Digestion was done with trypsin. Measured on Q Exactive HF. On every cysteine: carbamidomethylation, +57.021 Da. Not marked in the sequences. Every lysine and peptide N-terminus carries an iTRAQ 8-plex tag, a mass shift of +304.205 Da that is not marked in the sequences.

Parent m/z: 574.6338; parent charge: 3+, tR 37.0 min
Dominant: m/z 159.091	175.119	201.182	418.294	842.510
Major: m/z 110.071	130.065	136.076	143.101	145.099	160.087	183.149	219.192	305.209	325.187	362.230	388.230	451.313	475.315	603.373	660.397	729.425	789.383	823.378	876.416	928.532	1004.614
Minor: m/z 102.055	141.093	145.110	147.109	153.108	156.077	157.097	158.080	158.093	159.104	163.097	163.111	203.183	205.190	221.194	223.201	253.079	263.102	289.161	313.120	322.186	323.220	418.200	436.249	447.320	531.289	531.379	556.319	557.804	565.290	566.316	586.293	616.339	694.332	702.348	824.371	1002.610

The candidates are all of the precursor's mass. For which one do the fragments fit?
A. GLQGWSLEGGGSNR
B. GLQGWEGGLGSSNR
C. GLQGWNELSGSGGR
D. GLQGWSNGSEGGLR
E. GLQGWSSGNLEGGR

E.

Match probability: 99%
Annotation:
Imm-W	159.091
y1	175.119
b1	362.230
b4	660.397
y9	876.416
b2	475.315
b3	603.373
y8	789.383
y3	289.161
y7	702.348
Imm-E	102.055
y4	418.200
a2	447.320
y5	531.289
y1-NH3	158.093